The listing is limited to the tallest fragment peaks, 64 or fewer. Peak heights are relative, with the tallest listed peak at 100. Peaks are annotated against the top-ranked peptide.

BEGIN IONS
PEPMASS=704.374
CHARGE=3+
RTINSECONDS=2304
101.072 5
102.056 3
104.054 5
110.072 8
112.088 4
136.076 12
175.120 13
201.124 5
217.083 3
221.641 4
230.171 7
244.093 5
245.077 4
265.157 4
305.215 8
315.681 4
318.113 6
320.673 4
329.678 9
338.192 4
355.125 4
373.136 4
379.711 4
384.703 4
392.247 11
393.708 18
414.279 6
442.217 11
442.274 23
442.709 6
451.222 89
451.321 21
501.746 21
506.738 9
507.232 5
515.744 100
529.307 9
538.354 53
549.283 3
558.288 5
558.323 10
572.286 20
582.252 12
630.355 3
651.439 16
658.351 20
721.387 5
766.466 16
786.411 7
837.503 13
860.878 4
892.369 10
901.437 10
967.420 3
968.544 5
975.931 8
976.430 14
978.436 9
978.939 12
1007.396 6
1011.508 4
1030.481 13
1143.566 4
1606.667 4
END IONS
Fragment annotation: immonium Q 101.072, immonium E 102.056, immonium M 104.054, immonium H 110.072, IS internal 201.124, SE internal 217.083, b1++ 221.641, QD internal 244.093, DE internal 245.077, b2++ 265.157, tag ion 305.215, MAD internal 318.113, b3-H2O++ 320.673, b3++ 329.678, EQD-H2O internal 355.125, EQD internal 373.136, b4-H2O++ 384.703, b4++ 393.708, a1 414.279, b5-H2O++ 442.217, b1 442.274, b5-NH3++ 442.709, b5++ 451.222, y1 451.321, b6-H2O++ 506.738, b6-NH3++ 507.232, b6++ 515.744, b2 529.307, y2 538.354, b7++ 572.286, a3 630.355, y3 651.439, b3 658.351, y4 766.466, b4 786.411, y5 837.503, b5 901.437, y6 968.544, b6 1030.481, b7 1143.566
Top candidate: (+304.21)-HSEQDELMADISK(+304.21)
Probability correct: 99%
PTMs: a TMTpro tag on the N-terminus and a TMTpro tag on K13
Monoisotopic mass: 2110.0862 Da
Share of listed intensity explained: 75%
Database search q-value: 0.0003
Species: Mus musculus
Neutral mass: 2110.100 Da
Residues whose order the peaks leave open: none

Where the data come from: Sample: Mus musculus. Sample conditions: run type: fraction series; material: liver; fraction: 22. Digestion protease: trypsin. For these measurements the instrument was Orbitrap Exploris 480 and fragmentation was done by HCD.